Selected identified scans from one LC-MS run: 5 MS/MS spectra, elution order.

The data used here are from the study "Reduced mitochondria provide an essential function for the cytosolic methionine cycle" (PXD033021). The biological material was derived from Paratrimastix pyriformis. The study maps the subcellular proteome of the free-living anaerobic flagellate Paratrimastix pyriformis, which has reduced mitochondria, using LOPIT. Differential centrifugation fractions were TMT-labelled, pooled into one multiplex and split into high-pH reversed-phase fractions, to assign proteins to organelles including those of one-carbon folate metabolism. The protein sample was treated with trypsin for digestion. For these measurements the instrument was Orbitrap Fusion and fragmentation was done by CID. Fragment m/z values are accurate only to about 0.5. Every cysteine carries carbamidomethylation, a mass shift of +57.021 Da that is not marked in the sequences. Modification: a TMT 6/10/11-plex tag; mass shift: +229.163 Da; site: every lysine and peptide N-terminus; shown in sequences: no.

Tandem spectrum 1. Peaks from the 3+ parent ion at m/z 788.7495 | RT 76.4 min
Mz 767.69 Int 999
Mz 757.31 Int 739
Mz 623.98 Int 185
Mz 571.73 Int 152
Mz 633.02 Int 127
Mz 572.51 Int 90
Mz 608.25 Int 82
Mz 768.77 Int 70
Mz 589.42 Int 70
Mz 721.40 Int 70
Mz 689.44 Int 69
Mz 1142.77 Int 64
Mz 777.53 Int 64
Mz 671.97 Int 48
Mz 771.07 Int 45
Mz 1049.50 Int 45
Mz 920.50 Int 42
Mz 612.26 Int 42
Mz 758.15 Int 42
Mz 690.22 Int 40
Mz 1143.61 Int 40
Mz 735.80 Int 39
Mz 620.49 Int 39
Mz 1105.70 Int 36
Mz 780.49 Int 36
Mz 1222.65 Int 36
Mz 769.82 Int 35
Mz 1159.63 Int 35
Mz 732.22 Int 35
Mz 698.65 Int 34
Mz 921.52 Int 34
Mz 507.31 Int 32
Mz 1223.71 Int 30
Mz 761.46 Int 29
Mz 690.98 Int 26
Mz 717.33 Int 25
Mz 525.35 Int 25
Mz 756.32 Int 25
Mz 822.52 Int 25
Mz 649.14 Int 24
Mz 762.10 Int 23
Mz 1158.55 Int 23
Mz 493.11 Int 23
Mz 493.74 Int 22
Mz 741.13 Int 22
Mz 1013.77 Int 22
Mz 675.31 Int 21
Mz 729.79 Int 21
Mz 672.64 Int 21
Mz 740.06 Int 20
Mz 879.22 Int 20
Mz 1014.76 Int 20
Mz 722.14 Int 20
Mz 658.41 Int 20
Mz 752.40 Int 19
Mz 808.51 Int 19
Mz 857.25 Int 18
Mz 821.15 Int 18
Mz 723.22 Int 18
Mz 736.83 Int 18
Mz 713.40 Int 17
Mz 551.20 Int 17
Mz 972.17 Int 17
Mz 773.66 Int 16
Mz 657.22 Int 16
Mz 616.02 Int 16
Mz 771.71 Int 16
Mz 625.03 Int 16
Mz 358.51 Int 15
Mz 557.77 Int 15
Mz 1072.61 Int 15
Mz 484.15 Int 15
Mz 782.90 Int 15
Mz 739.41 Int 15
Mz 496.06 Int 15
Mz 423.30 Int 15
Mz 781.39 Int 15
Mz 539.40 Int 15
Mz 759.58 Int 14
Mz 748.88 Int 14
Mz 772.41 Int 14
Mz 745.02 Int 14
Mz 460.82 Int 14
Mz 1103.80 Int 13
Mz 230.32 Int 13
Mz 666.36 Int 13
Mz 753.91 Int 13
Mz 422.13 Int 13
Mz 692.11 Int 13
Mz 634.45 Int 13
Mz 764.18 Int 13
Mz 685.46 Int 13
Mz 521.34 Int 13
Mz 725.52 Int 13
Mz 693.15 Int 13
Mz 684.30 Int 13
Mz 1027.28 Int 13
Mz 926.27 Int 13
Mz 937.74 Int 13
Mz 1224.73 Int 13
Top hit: EKPTVQ(deam)PGM(ox)TVLGESCR
Conf.: 95%
Alternative assignments: nothing close
Precursor mass error: +1.5 ppm
Observed mass: 2363.227 Da
Order not shown by the fragments: E1-V5, P7-G8, M9-V11, G13-R17
Marked peaks: b6++ at 571.73 | y5+ at 608.25 | b8++ at 649.14 | y6+ at 721.40 | y14-H2O++ at 767.69 | b11++ at 822.52 | b12++ at 879.22 | b5+ at 1013.77 | b6+ at 1142.77 | b6+ isotope at 1143.61 | y11+ at 1222.65 | y11+ isotope at 1223.71

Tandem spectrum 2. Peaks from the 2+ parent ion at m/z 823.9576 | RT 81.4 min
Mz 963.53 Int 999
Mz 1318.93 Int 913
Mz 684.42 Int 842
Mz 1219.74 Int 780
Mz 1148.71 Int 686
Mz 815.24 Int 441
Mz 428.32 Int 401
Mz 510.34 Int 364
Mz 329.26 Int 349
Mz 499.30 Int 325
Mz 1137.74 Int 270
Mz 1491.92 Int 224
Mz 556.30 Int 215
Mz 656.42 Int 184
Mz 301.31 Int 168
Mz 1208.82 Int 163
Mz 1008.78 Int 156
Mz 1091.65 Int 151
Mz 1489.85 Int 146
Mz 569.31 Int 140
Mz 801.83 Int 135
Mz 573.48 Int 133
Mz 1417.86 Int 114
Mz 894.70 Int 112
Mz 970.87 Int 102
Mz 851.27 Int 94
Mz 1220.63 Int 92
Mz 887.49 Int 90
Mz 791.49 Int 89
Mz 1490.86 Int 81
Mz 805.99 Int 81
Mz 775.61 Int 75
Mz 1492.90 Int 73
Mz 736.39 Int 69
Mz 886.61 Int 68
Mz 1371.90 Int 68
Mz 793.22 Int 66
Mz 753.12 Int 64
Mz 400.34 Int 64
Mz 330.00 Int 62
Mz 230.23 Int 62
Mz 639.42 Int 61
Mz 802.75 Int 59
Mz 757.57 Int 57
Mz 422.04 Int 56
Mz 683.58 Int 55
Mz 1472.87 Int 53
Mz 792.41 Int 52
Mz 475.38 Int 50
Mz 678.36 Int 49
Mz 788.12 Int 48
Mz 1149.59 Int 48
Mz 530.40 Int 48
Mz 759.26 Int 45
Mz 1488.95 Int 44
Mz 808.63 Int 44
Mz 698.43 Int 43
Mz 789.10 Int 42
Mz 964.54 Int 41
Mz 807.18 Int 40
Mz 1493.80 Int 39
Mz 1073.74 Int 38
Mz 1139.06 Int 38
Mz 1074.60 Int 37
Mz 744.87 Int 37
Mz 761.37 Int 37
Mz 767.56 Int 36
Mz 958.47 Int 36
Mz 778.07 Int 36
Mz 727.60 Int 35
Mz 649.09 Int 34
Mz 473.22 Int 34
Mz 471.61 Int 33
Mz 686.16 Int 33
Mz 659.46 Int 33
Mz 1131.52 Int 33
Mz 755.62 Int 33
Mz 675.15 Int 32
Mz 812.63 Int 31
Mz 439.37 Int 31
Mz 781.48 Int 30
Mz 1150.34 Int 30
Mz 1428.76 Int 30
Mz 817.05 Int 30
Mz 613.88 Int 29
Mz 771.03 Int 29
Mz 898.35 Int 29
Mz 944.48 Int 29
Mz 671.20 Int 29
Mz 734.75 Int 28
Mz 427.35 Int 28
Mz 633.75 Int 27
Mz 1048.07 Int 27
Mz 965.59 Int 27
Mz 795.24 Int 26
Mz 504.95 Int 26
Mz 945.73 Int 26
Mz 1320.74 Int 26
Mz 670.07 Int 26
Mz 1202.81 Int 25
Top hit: VVAGQPLNEAYTR
Conf.: 99%
Alternative assignments: nothing close
Precursor mass error: +1.0 ppm
From protein: formate--tetrahydrofolate ligase (PAPYR_5307, A0ABQ8UMU2)
Taxon: Paratrimastix pyriformis
Observed mass: 1645.901 Da
Order not shown by the fragments: none
Marked peaks: a1+ at 301.31 | b1+ at 329.26 | a2+ at 400.34 | b2+ at 428.32 | y3+ at 439.37 | b3+ at 499.30 | y4+ at 510.34 | b4+ at 556.30 | y5+ at 639.42 | a5+ at 656.42 | b5+ at 684.42 | y6-NH3+ at 736.39 | b6+ at 781.48 | p-H2O++ at 815.24 | b7+ at 894.70 | y8+ at 963.53 | y8+ isotope at 964.54 | b8+ at 1008.78 | y9-H2O+ at 1073.74 | y9+ at 1091.65 | b9+ at 1137.74 | y10+ at 1148.71 | y10+ isotope at 1149.59 | b10+ at 1208.82 | y11+ at 1219.74 | y11+ isotope at 1220.63 | y12+ at 1318.93 | b11+ at 1371.90 | b12+ at 1472.87

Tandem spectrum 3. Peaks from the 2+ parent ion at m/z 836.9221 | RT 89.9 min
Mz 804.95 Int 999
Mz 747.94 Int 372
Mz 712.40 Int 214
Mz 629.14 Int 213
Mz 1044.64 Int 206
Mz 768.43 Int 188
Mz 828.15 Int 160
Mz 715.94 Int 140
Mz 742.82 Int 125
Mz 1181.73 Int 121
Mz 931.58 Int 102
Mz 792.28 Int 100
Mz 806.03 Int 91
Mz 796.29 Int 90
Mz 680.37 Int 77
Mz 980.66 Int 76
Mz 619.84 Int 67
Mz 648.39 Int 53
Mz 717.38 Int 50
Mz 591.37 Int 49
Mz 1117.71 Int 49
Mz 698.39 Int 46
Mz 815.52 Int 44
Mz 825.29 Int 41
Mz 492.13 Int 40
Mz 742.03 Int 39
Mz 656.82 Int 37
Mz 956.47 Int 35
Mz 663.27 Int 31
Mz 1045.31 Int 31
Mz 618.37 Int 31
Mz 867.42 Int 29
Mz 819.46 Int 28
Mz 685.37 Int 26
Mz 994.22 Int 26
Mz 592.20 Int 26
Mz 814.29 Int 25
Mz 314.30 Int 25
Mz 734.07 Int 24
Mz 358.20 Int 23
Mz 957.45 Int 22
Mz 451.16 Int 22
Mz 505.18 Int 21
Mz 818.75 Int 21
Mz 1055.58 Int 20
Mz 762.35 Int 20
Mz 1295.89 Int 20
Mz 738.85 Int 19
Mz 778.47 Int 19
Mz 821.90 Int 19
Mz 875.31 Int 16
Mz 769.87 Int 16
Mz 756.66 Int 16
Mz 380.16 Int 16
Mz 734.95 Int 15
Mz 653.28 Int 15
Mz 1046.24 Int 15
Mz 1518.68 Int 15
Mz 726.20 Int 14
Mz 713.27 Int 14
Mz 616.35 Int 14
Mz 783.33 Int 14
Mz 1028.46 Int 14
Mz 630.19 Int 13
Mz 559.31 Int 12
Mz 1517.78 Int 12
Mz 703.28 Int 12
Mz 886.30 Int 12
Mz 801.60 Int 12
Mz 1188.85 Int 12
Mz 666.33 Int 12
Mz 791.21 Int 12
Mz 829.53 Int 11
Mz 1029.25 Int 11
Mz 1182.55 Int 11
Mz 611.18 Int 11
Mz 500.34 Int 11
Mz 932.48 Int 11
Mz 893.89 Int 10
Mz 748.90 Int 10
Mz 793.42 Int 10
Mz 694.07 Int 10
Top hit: QM(ox)IVDVIHGGQAC
Conf.: 99%
Alternative assignments: nothing close
Precursor mass error: +1.3 ppm
From protein: 40S ribosomal protein S24 (PAPYR_10156, A0ABQ8UAR0)
Taxon: Paratrimastix pyriformis
Observed mass: 1671.830 Da
Order not shown by the fragments: D5-V6, G9-Q11
Marked peaks: b1+ at 358.20 | y5+ at 492.13 | b2+ at 505.18 | b3+ at 618.37 | y6+ at 629.14 | y6+ isotope at 630.19 | b11++ at 712.40 | b4+ at 717.38 | b12++ at 747.94 | b5-H2O+ at 814.29 | b5-NH3+ at 815.52 | p-H2O++ at 828.15 | b6+ at 931.58 | b6+ isotope at 932.48 | y9+ at 956.47 | y9+ isotope at 957.45 | b7+ at 1044.64 | y10+ at 1055.58 | b8+ at 1181.73 | b8+ isotope at 1182.55

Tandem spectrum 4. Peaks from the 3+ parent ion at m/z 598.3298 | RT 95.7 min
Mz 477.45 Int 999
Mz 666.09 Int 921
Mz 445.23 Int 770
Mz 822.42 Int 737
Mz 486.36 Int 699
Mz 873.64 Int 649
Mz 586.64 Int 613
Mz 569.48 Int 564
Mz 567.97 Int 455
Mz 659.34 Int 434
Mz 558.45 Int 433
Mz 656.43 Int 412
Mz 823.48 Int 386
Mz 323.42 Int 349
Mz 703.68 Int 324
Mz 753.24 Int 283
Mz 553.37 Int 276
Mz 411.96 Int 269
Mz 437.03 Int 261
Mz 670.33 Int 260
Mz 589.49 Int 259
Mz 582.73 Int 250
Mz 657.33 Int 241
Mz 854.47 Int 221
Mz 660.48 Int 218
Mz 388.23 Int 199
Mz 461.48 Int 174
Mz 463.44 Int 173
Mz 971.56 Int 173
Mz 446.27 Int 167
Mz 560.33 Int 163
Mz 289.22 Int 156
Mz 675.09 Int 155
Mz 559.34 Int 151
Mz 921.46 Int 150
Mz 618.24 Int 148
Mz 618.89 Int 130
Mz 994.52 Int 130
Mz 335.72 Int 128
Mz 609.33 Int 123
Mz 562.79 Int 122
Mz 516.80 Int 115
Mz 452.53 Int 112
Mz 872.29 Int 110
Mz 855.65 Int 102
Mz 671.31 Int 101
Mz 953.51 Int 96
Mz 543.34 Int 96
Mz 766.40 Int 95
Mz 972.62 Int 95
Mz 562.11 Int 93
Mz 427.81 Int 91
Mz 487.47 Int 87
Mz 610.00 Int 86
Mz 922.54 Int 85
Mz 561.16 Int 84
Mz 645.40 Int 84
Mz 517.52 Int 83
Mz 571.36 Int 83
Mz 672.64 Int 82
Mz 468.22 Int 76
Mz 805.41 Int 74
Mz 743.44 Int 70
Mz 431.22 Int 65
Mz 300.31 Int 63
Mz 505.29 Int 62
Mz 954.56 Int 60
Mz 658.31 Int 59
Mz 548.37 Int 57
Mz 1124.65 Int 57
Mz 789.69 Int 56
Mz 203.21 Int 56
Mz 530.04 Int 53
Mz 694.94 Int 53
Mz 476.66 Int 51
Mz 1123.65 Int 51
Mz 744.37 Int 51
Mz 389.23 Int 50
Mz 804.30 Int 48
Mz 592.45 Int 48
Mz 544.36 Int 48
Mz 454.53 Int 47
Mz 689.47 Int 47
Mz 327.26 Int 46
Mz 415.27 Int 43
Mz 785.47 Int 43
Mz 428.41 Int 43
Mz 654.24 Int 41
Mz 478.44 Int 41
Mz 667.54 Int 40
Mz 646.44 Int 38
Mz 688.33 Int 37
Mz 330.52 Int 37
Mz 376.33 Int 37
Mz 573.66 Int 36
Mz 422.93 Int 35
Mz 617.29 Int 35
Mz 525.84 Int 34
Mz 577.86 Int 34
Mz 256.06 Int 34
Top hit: NAAIAN(deam)SVYTIGVNR
Conf.: 95%
Alternative assignments: nothing close
Precursor mass error: -0.4 ppm
From protein: Beta-alanine synthase (PAPYR_7641, A0ABQ8UCJ0)
Taxon: Paratrimastix pyriformis
Observed mass: 1791.968 Da
Order not shown by the fragments: N1-A2, I4-A5, N14-R15
Marked peaks: y2+ at 289.22 | y3+ at 388.23 | y3+ isotope at 389.23 | y7++ at 411.96 | b2+ at 415.27 | b7-H2O++ at 427.81 | b7++ at 437.03 | y4+ at 445.23 | y4+ isotope at 446.27 | y8++ at 461.48 | b3-H2O+ at 468.22 | b8-H2O++ at 477.45 | b8++ or b3+ at 486.36 | y10-H2O++ at 553.37 | y5+ at 558.45 | y5+ isotope at 559.34 | y10++ at 562.79 | b9++ at 567.97 | a4+ at 571.36 | b10-H2O++ at 609.33 | b10++ at 618.24 | y12++ at 654.24 | y6+ at 659.34 | y6+ isotope at 660.48 | b11-H2O++ at 666.09 | b5+ at 670.33 | b5+ isotope at 671.31 | b11++ at 675.09 | b12++ at 703.68 | b13++ at 753.24 | b6+ at 785.47 | y7-NH3+ at 805.41 | y7+ at 822.42 | y7+ isotope at 823.48 | b7-H2O+ at 854.47 | b7-H2O+ isotope at 855.65 | y8+ at 921.46 | y8+ isotope at 922.54 | b8-H2O+ at 953.51 | b8-H2O+ isotope at 954.56 | b8+ at 971.56 | b8+ isotope at 972.62 | y10+ at 1123.65

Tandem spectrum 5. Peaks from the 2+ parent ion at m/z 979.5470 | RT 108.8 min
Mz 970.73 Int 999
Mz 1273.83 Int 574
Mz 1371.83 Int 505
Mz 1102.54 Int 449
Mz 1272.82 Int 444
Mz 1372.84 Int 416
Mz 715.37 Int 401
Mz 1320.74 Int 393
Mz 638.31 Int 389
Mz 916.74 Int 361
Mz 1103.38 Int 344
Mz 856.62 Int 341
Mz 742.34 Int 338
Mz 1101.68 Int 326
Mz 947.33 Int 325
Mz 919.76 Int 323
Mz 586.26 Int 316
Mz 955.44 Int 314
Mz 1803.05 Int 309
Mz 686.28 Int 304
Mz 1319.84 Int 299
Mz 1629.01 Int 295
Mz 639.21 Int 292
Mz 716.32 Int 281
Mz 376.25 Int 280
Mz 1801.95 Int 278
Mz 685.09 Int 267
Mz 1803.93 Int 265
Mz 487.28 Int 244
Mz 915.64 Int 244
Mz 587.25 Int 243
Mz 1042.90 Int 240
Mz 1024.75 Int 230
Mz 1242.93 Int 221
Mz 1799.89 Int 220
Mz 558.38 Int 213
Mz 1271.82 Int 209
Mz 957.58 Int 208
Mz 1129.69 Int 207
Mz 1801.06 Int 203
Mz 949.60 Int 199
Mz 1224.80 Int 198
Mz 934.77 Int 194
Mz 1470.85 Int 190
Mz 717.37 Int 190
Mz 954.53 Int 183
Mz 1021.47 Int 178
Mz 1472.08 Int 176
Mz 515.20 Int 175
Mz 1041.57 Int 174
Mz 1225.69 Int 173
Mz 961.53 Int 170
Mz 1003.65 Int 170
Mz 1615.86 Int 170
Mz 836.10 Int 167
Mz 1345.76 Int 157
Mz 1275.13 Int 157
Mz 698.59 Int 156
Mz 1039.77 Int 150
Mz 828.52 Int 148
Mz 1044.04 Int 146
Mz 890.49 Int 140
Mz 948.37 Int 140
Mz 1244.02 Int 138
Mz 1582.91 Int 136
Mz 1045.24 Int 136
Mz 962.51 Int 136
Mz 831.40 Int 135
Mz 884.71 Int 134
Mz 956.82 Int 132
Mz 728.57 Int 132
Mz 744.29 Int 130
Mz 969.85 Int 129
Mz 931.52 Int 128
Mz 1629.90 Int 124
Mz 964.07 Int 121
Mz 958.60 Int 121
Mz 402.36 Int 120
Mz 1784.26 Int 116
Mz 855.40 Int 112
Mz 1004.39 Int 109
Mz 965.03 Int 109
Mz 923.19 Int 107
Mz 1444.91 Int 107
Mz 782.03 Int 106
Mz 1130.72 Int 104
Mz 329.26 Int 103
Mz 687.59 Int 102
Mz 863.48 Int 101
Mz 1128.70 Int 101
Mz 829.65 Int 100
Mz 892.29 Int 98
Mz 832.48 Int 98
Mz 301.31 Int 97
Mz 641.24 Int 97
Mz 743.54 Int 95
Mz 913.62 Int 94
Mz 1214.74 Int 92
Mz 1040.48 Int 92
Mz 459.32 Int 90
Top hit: VGTVVGIGESIPSEQ(deam)VR via the M+1 peak
Conf.: 90%
Alternative assignments: nothing close
From protein: Uncharacterized protein (PAPYR_7483, A0ABQ8UD57)
Taxon: Paratrimastix pyriformis
Observed mass: 1957.079 Da (M+1 peak)
Order not shown by the fragments: G2-T3, G8-E9, I11-R17
Marked peaks: a1+ at 301.31 | b1+ at 329.26 | a3+ at 459.32 | b3+ at 487.28 | a4+ at 558.38 | b4+ at 586.26 | y13++ at 686.28 | b6+ at 742.34 | y8+ at 916.74 | b9+ at 1041.57 | y10+ at 1102.54 | y10+ isotope at 1103.38 | b10+ at 1128.70 | y12+ at 1272.82 | b12-H2O+ at 1320.74 | y13+ at 1371.83 | y13+ isotope at 1372.84 | y14+ at 1470.85 | y16+ at 1629.01 | y16+ isotope at 1629.90